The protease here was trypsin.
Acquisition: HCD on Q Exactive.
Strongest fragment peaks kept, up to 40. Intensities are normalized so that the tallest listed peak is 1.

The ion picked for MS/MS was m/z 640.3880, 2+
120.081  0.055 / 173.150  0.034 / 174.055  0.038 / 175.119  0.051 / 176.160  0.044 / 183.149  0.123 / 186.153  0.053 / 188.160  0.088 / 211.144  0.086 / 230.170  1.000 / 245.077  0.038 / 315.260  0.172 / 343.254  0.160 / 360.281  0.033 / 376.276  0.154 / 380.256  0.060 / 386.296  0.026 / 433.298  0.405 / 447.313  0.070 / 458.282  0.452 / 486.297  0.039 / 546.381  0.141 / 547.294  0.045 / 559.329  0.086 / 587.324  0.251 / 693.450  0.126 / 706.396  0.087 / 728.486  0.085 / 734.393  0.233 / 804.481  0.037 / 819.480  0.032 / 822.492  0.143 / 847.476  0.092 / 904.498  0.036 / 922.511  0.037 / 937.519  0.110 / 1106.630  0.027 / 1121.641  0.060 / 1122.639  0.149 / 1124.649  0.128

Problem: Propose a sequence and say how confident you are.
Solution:
  [TMT6plex]-IDEFIGK[TMT6plex] (high)

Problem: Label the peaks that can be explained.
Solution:
120.081	Imm-F
230.170	whole tag
245.077	internal DE
315.260	a1
343.254	b1
376.276	y1
433.298	y2
458.282	b2
546.381	y3
559.329	a3
587.324	b3
693.450	y4
706.396	a4
734.393	b4
804.481	y5-H2O
819.480	a5
822.492	y5
847.476	b5
904.498	b6
937.519	y6

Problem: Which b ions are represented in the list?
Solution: b1, b2, b3, b4, b5 and b6.

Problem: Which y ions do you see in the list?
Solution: y1, y2, y3, y4, y5 and y6.